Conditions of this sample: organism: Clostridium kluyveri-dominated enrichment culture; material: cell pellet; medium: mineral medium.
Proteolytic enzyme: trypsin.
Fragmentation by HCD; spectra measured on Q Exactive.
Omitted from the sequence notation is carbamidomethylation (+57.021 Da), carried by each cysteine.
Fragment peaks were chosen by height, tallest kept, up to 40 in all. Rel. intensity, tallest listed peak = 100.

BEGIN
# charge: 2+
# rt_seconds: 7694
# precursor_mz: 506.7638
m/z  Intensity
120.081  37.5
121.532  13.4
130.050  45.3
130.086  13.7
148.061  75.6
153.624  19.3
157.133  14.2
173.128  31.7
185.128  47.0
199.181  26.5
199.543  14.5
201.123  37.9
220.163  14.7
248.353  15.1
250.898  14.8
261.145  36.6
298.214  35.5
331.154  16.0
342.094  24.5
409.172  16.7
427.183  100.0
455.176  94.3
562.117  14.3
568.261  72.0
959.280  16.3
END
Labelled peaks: y1 (148.06), y2 (261.15), b3 (342.09), b4 (455.18), b5 (568.26), y1-H2O (130.05), a4 (427.18), int(LA-CO) (157.13), int(LA) (185.13), int(ILA) (298.21)
Ranking:
  [Gln->pyro-Glu]-QDDILAIIE [99%]
Modifications: cyclisation to pyroglutamate on the N-terminus | Chemical formula: C45H73N9O17 | Mass error: +0.6 ppm | Matched intensity: 64% | Backbone bonds with an ion: 5 of 8 | Residues the ladder does not order: Q1-D3, A6-I7